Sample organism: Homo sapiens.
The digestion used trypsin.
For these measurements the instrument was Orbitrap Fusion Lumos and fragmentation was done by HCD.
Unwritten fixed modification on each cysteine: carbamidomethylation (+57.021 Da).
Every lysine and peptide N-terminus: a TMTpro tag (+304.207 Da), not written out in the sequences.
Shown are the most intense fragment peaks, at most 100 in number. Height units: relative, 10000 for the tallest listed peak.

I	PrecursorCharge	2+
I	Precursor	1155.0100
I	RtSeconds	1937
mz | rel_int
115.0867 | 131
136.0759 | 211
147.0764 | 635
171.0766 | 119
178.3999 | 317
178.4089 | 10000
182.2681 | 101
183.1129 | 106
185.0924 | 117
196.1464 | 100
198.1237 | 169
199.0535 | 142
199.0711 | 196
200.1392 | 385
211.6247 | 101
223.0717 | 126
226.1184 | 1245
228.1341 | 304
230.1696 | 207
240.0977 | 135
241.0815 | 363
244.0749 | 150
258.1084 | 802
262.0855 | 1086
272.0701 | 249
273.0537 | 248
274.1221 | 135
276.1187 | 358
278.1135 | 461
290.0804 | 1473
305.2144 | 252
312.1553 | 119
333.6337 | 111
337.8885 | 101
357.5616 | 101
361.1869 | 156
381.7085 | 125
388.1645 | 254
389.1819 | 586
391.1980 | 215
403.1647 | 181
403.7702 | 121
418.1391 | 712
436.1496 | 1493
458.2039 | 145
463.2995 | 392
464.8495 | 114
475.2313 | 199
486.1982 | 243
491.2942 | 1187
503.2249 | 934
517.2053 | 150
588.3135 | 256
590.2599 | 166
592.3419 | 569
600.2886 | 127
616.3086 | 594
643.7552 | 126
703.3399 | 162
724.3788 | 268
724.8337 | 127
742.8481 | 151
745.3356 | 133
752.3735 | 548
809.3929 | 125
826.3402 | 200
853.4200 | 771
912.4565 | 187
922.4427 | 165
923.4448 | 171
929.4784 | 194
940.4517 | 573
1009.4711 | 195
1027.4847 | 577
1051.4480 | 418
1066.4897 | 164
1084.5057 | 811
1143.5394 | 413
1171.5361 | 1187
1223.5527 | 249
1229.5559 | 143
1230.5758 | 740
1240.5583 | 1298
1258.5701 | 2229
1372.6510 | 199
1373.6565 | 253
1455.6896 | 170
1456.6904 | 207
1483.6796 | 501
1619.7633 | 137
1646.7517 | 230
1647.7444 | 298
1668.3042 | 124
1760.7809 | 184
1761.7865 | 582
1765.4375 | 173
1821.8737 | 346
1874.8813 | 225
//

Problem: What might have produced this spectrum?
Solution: WTCTSSGSSPQYNICEQ (prob. 0.99)

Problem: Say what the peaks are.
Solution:
147.0764  y1
276.1187  y2
436.1496  y3
826.3402  y6
1051.4480  y8
491.2942  b1
592.3419  b2
752.3735  b3
853.4200  b4
940.4517  b5
1027.4847  b6
1084.5057  b7
1171.5361  b8
1258.5701  b9
1483.6796  b11
1646.7517  b12
1760.7809  b13
258.1084  y2-H2O
418.1391  y3-H2O
922.4427  b5-H2O
1009.4711  b6-H2O
1066.4897  b7-H2O
1240.5583  b9-H2O
463.2995  a1
724.3788  a3
912.4565  a5
1143.5394  a8
1230.5758  a9
1455.6896  a11
388.1645  internal-NIC
389.1819  internal-PQY
391.1980  internal-YNI
403.1647  internal-ICE
503.2249  internal-PQYN
517.2053  internal-NICE
616.3086  internal-PQYNI
136.0759  imm(Y)
305.2144  intact tag
923.4448  b5-H2O iso1
1456.6904  a11 iso1
1647.7444  b12 iso1